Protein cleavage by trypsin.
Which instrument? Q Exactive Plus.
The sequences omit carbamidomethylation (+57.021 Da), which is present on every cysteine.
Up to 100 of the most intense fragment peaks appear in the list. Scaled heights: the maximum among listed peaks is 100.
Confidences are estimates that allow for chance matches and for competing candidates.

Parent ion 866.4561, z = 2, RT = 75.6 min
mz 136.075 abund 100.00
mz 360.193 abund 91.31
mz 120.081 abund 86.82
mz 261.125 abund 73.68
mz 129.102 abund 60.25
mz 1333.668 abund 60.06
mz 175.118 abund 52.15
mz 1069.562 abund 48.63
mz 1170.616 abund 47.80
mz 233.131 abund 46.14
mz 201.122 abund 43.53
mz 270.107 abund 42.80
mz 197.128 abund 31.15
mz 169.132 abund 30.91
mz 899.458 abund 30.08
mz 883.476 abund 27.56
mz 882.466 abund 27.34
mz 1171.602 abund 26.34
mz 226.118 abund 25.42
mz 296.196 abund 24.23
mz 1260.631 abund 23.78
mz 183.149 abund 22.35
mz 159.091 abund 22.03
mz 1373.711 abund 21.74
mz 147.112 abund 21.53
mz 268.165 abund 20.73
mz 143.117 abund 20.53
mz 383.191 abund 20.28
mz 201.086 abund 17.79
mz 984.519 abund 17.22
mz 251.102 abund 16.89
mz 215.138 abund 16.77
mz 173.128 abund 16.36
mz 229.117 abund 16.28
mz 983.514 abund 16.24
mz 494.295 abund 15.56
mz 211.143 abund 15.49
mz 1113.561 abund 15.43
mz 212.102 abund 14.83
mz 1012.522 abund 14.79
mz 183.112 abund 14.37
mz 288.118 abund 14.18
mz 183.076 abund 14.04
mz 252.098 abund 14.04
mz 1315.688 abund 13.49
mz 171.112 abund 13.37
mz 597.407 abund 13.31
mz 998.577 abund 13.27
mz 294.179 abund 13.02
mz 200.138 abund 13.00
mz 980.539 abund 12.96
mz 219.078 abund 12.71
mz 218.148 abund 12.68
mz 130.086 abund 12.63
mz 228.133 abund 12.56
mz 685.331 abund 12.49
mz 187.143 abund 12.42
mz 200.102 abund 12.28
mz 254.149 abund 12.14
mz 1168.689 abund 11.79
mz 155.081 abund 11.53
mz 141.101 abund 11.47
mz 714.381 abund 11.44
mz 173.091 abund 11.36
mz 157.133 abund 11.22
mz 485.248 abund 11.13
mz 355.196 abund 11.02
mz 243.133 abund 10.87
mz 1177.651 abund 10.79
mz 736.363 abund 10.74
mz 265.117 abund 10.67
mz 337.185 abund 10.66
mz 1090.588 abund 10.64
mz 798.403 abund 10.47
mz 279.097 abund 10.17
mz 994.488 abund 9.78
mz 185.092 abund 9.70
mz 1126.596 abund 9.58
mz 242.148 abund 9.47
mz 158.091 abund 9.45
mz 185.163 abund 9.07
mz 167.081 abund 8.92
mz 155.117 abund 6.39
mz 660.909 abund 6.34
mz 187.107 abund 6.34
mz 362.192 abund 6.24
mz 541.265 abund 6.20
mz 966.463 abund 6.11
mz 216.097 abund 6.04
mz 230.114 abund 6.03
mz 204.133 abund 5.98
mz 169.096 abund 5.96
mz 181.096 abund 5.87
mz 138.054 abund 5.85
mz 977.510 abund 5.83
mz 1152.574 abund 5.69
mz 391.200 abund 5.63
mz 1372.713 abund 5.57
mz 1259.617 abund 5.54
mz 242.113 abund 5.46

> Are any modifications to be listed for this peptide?
Yes; oxidation on M1.

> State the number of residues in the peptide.
The peptide has 15 residues.

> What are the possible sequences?
M(ox)LVLFETPAGYSLFK
Confidence in the match: secure

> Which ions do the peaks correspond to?
m/z 120.081: Imm-F
m/z 129.102: y1-H2O
m/z 130.086: y1-NH3
m/z 136.075: Imm-Y
m/z 147.112: y1
m/z 197.128: b2-CH4SO
m/z 226.118: PAG internal
m/z 233.131: a2
m/z 261.125: b2
m/z 294.179: y2
m/z 296.196: b3-CH4SO
m/z 360.193: b3
m/z 494.295: y4
m/z 714.381: y6
m/z 882.466: y8
m/z 883.476: y8+i
m/z 983.514: y9
m/z 984.519: y9+i
m/z 1259.617: y11
m/z 1372.713: y12

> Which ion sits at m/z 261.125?
The ion observed at m/z 261.125 is b2. It represents the first 2 residues (ML), charge 1+.

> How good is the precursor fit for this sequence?
The computed m/z is 866.4549; the error is therefore +1.3 ppm.

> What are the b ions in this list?
b2 and b3.